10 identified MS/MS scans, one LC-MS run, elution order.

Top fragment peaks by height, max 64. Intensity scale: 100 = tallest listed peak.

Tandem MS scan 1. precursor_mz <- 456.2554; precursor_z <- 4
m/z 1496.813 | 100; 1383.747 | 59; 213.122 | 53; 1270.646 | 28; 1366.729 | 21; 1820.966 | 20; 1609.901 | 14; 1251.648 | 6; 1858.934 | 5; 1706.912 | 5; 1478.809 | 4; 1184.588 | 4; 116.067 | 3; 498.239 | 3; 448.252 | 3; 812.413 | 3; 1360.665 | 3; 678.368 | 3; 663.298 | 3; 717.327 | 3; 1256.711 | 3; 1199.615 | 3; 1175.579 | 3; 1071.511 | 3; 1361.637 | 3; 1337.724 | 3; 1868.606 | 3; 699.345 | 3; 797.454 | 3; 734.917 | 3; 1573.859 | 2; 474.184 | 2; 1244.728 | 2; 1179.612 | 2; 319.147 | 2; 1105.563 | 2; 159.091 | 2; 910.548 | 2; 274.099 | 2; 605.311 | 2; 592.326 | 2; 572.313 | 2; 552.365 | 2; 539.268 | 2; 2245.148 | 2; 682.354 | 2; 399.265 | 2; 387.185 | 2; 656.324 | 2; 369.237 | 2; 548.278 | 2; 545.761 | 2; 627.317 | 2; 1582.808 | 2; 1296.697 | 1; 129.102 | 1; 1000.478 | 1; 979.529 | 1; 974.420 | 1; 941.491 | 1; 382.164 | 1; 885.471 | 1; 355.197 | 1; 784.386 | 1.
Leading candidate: AKKDEPKSGEEALIIPP (0.99)
Peak labels:
m/z 116.067: y1
m/z 213.122: y2
m/z 552.365: y5
m/z 572.313: b5
m/z 797.454: b7
m/z 941.491: b9
m/z 1199.615: b11
m/z 1270.646: b12
m/z 1383.747: b13
m/z 1496.813: b14
m/z 1609.901: b15
m/z 1706.912: b16
m/z 627.317: b12-NH3++
m/z 1366.729: b13-NH3
m/z 1478.809: b14-H2O
m/z 355.197: internal-EPK

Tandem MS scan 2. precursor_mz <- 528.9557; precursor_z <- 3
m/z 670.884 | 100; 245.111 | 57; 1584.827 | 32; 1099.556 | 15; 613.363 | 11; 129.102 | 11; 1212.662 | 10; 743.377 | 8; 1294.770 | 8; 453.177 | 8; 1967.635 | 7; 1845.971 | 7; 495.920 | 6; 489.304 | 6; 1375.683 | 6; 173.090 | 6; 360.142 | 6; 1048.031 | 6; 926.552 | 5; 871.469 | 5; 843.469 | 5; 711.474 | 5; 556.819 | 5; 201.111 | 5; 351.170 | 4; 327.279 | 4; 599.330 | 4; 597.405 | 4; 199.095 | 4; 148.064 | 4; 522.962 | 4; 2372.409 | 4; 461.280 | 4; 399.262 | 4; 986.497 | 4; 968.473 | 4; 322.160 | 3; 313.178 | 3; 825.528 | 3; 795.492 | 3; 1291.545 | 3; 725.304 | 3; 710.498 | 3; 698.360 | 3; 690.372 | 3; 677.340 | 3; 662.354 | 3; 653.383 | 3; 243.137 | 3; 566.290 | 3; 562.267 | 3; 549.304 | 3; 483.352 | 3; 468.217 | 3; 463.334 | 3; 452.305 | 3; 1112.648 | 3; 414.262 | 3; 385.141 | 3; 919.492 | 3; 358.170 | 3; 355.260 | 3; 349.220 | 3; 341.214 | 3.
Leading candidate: KILNKIESGELDPE (0.99)
Peak labels:
m/z 148.064: y1
m/z 245.111: y2
m/z 360.142: y3
m/z 355.260: b3
m/z 597.405: b5
m/z 710.498: b6
m/z 926.552: b8
m/z 1112.648: b10
m/z 556.819: b10++
m/z 613.363: b11++
m/z 670.884: b12++
m/z 1099.556: y10-NH3
m/z 662.354: b12-NH3++
m/z 327.279: a3
m/z 522.962: precursor-H2O+++
m/z 243.137: internal-IE
m/z 341.214: internal-ILN

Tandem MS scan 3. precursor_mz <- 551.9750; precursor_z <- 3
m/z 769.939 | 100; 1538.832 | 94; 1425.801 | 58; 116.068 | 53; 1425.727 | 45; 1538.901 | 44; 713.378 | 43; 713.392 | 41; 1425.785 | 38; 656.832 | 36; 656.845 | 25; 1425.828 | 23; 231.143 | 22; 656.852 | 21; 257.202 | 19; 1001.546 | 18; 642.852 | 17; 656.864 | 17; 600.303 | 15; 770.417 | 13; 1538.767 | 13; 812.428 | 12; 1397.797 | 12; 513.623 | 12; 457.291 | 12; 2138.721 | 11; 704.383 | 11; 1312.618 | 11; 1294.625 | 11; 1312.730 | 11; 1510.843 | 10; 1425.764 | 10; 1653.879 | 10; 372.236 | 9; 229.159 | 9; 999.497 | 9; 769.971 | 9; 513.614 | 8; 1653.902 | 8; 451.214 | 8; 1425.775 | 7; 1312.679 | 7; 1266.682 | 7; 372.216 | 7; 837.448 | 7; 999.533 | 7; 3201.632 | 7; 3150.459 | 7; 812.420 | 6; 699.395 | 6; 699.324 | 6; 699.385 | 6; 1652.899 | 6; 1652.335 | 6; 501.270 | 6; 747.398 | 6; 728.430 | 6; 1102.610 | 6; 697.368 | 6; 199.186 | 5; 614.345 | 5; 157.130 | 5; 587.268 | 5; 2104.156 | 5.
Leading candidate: KKDEPKSGEEALIIP (0.99)
Peak labels:
m/z 116.068: y1
m/z 229.159: y2
m/z 699.385: y13++
m/z 257.202: b2
m/z 372.216: b3
m/z 501.270: b4
m/z 999.497: b9
m/z 600.303: b11++
m/z 1312.679: b12
m/z 656.845: b12++
m/z 1425.764: b13
m/z 713.378: b13++
m/z 1538.832: b14
m/z 769.939: b14++
m/z 1294.625: b12-H2O
m/z 704.383: b13-H2O++
m/z 1510.843: a14
m/z 1653.902: precursor

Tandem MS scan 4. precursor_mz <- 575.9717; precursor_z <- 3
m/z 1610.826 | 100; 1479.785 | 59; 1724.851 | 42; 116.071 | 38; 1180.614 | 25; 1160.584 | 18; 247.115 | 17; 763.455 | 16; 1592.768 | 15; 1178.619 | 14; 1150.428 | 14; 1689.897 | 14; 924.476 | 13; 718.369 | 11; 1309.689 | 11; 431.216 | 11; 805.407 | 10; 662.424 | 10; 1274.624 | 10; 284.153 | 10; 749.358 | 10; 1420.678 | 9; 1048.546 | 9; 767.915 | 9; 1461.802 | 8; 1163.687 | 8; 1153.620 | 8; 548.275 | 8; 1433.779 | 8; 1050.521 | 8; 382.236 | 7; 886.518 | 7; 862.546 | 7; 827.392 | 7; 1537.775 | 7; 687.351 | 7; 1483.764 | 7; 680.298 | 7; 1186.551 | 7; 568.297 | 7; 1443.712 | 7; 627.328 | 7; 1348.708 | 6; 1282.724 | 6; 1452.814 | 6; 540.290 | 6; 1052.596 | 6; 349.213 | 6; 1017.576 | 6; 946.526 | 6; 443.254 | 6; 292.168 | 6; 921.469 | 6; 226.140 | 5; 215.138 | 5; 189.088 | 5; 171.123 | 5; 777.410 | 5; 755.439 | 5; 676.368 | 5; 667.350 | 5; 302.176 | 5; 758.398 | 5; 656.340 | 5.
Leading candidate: STLEYKTTKADIQMP (0.99)
Peak labels:
m/z 116.071: y1
m/z 247.115: y2
m/z 1537.775: y13
m/z 189.088: b2
m/z 302.176: b3
m/z 431.216: b4
m/z 924.476: b8
m/z 1052.596: b9
m/z 676.368: b12++
m/z 1479.785: b13
m/z 1610.826: b14
m/z 805.407: b7-H2O
m/z 667.350: b12-H2O++
m/z 1461.802: b13-H2O
m/z 1592.768: b14-H2O
m/z 215.138: internal-TL
m/z 292.168: internal-YK

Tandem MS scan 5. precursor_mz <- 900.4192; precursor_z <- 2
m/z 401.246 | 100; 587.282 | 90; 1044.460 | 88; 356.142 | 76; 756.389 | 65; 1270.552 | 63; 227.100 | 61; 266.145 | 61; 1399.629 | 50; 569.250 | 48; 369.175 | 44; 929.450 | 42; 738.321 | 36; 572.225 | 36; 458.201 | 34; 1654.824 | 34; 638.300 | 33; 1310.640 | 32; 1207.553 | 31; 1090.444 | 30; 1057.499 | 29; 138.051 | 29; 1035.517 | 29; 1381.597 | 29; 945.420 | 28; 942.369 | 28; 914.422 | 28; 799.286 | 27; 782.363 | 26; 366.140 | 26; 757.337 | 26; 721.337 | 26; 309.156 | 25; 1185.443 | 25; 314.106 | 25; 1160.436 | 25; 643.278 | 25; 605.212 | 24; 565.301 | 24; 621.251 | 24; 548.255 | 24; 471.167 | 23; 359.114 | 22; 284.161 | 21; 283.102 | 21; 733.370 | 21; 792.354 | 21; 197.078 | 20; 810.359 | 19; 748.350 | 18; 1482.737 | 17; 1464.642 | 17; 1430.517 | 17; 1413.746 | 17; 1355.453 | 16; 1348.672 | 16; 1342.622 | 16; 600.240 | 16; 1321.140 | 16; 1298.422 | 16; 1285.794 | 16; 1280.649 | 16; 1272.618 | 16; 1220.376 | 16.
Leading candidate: VNDEPTTATDPEEPSVV (0.90)
Peak labels:
m/z 401.246: y4
m/z 756.389: y7
m/z 1342.622: y13
m/z 458.201: b4
m/z 757.337: b7
m/z 929.450: b9
m/z 1044.460: b10
m/z 1270.552: b12
m/z 1399.629: b13
m/z 638.300: b6-H2O
m/z 810.359: b8-H2O
m/z 1381.597: b13-H2O
m/z 284.161: internal-PSV
m/z 587.282: internal-PTTATD

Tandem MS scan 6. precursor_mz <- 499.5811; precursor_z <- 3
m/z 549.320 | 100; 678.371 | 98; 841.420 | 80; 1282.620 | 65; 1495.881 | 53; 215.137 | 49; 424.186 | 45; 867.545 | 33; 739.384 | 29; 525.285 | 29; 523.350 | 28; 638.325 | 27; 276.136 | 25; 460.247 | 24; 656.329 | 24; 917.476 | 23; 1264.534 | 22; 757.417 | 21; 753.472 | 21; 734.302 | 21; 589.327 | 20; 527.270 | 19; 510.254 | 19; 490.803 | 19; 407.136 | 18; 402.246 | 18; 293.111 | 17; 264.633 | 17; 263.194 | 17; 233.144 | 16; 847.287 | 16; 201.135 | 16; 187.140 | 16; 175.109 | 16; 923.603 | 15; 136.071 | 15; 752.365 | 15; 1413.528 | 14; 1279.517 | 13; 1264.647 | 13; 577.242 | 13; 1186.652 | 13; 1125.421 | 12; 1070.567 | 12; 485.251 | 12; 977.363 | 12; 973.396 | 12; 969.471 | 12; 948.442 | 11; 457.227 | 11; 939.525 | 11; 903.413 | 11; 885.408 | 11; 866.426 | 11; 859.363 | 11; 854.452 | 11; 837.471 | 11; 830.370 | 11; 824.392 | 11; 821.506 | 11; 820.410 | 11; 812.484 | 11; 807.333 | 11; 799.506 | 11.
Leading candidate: LTPDTQYEFQVR (0.99)
Peak labels:
m/z 402.246: y3
m/z 549.320: y4
m/z 678.371: y5
m/z 841.420: y6
m/z 969.471: y7
m/z 485.251: y7++
m/z 1070.567: y8
m/z 1282.620: y10
m/z 215.137: b2
m/z 656.329: b6
m/z 948.442: b8
m/z 824.392: y6-NH3
m/z 527.270: y8-NH3++
m/z 1264.647: y10-H2O
m/z 510.254: b5-H2O
m/z 638.325: b6-H2O
m/z 187.140: a2
m/z 276.136: internal-FQ
m/z 293.111: internal-YE
m/z 734.302: internal-PDTQYE

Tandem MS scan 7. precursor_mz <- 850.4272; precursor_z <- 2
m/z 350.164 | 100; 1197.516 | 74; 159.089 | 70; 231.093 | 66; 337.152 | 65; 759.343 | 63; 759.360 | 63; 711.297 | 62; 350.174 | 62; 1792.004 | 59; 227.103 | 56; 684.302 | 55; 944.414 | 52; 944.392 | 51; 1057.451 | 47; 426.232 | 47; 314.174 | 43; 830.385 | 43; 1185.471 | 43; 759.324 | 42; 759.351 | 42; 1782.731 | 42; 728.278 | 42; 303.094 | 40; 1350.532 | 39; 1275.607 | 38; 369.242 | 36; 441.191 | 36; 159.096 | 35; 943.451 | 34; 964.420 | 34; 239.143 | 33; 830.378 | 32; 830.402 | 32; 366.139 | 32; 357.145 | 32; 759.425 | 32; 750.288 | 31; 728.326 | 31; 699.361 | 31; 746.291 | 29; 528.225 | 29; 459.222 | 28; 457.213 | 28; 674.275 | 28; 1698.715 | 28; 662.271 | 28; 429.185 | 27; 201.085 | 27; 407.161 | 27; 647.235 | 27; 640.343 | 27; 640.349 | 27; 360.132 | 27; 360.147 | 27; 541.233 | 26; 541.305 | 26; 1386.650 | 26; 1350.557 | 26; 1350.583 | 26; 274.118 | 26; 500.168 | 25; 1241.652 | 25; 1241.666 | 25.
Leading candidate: TEEVINAIAPEKDVDG (0.90)
Peak labels:
m/z 759.351: y7
m/z 830.385: y8
m/z 943.451: y9
m/z 1241.652: y12
m/z 231.093: b2
m/z 360.147: b3
m/z 459.222: b4
m/z 441.191: b4-H2O

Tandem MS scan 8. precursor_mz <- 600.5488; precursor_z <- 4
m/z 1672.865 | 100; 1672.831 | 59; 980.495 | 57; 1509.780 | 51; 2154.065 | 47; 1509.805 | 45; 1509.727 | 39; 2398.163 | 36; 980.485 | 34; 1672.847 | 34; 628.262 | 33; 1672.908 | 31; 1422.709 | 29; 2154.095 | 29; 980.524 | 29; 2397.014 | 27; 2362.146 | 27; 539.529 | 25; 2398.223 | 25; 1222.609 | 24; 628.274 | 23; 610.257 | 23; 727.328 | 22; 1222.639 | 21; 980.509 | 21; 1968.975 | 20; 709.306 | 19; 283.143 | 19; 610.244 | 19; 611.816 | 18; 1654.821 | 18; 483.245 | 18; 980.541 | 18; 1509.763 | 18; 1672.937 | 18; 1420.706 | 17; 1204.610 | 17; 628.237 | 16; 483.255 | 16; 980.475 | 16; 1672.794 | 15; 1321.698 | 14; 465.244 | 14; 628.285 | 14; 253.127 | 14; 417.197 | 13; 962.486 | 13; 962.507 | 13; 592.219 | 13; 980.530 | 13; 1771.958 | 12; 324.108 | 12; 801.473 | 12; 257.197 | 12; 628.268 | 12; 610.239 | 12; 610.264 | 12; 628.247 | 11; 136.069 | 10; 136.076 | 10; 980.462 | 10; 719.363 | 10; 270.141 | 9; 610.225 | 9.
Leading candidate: EDPANTVYSTVEIPKKMENPH (0.90)
Peak labels:
m/z 253.127: y2
m/z 980.495: y8
m/z 1222.639: y10
m/z 611.816: y10++
m/z 1321.698: y11
m/z 1422.709: y12
m/z 1509.780: y13
m/z 1672.831: y14
m/z 1771.958: y15
m/z 539.529: y19++++
m/z 628.262: b6
m/z 727.328: b7
m/z 610.225: y5-NH3
m/z 962.486: y8-H2O
m/z 1204.610: y10-H2O
m/z 1654.821: y14-H2O
m/z 1968.975: y17-H2O
m/z 324.108: b3-H2O
m/z 610.244: b6-H2O
m/z 709.306: b7-H2O
m/z 283.143: internal-PAN
m/z 417.197: internal-STVE
m/z 483.255: internal-PANTV
m/z 136.076: immonium Y

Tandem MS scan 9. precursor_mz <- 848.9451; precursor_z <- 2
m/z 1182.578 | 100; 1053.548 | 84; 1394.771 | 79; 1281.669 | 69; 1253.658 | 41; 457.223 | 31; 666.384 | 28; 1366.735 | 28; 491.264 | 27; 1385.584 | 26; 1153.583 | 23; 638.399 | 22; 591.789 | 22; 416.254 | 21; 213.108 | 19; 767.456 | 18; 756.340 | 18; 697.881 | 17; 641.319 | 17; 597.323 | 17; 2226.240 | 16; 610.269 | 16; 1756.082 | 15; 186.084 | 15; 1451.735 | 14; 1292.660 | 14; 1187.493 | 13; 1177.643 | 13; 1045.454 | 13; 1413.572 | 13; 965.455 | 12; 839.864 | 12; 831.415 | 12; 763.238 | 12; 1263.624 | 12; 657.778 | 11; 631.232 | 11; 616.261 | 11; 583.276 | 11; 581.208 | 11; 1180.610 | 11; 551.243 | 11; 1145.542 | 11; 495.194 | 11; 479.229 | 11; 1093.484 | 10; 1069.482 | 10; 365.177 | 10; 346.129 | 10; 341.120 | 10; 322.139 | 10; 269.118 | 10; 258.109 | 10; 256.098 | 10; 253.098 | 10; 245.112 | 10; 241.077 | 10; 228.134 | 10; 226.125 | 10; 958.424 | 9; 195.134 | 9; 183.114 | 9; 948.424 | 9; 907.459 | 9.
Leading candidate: APREVLTGNDEVIGQV (0.90)
Peak labels:
m/z 416.254: y4
m/z 666.384: b6
m/z 767.456: b7
m/z 1053.548: b10
m/z 1182.578: b11
m/z 591.789: b11++
m/z 1281.669: b12
m/z 641.319: b12++
m/z 1394.771: b13
m/z 697.881: b13++
m/z 1451.735: b14
m/z 228.134: y2-H2O
m/z 583.276: b11-NH3++
m/z 1263.624: b12-H2O
m/z 638.399: a6
m/z 1253.658: a12
m/z 1366.735: a13

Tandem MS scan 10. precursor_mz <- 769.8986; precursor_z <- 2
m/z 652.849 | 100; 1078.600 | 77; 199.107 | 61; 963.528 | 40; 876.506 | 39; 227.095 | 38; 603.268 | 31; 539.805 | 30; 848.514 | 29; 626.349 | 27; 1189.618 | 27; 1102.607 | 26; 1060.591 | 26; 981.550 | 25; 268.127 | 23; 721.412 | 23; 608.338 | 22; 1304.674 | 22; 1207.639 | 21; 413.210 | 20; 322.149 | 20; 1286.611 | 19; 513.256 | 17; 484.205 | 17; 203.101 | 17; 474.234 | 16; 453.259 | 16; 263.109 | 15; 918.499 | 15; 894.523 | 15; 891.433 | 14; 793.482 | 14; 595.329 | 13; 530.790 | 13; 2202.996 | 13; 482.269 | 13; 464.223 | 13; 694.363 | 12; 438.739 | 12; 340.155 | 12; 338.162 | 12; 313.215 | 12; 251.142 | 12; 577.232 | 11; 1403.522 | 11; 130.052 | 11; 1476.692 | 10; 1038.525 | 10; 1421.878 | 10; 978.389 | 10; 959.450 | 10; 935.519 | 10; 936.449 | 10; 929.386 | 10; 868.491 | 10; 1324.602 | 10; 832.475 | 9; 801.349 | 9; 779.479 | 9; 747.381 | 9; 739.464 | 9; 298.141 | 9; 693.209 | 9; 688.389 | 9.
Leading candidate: YAPEPSTVQILHSP (0.99)
Peak labels:
m/z 203.101: y2
m/z 340.155: y3
m/z 453.259: y4
m/z 694.363: y6
m/z 793.482: y7
m/z 894.523: y8
m/z 981.550: y9
m/z 1078.600: y10
m/z 539.805: y10++
m/z 1207.639: y11
m/z 1304.674: y12
m/z 652.849: y12++
m/z 688.389: y13++
m/z 322.149: y3-H2O
m/z 876.506: y8-H2O
m/z 438.739: y8-H2O++
m/z 963.528: y9-H2O
m/z 482.269: y9-H2O++
m/z 1060.591: y10-H2O
m/z 530.790: y10-H2O++
m/z 1189.618: y11-H2O
m/z 595.329: y11-H2O++
m/z 298.141: internal-APE
m/z 626.349: internal-PSTVQI

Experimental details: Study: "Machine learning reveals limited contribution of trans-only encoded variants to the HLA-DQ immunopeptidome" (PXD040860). In terms of species, the sample is from Homo sapiens. Sample details: run type: fraction series; strain: IHW09093; material: HLA-homozygous B lymphoblastoid cells; medium: RPMI with 15% fetal bovine serum and sodium pyruvate; extract: HLA-DQ-bound peptides (SPVL3 antibody affinity eluate); fraction: RP-HPLC fraction 20. Digestion enzyme: none used. For these measurements the instrument was TripleTOF 5600.